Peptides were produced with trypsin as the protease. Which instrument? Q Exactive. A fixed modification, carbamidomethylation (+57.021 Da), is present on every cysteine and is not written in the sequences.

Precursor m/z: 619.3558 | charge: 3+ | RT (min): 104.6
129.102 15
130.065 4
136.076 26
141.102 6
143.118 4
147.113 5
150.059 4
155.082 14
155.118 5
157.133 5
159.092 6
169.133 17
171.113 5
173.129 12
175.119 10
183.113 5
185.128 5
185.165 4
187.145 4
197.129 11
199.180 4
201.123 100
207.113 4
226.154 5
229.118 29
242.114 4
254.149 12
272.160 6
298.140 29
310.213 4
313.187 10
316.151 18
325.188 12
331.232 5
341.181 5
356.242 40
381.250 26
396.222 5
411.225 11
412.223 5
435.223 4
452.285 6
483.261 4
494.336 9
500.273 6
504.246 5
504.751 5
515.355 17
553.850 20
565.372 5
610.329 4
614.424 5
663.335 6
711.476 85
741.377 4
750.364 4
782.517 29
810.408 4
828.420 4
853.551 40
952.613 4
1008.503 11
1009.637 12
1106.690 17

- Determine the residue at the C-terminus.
  K = lysine.

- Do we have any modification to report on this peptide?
  None.

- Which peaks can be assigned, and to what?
  147.113 y1, 331.232 y3, 515.355 y5, 614.424 y6, 711.476 y7, 356.242 y7 2+, 782.517 y8, 853.551 y9, 952.613 y10, 1009.637 y11, 1106.690 y12, 553.850 y12 2+, 229.118 b2, 316.151 b3, 500.273 b5, 663.335 b6, 750.364 b7, 129.102 y1-H2O, 298.140 b3-H2O, 411.225 b4-H2O, 201.123 a2, 143.118 int VA-CO, 155.082 int PG, 157.133 int LA-CO, 169.133 int PV-CO, 171.113 int VA, 185.128 int LA, 197.129 int PV, 242.114 int SPG, 254.149 int PGV, 272.160 int SLA, 310.213 int PVL, 325.188 int PGVA, 341.181 int SPGV, 381.250 int APVL, 396.222 int PGVAA, 435.223 int SLAY, 494.336 int PVLAI, 565.372 int PVLAIA, 136.076 Y immonium

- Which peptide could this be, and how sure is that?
  DLSLAYSPGVAAPVLAIAK
Match probability: 99%
Alternatives: none close

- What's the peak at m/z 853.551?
  The peak at m/z 853.551 is y9: the last 9 residues (AAPVLAIAK), charge 1+.

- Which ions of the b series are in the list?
  b2, b3, b5, b6 and b7.

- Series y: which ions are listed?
  y1, y3, y5, y6, y7, y8, y9, y10, y11 and y12.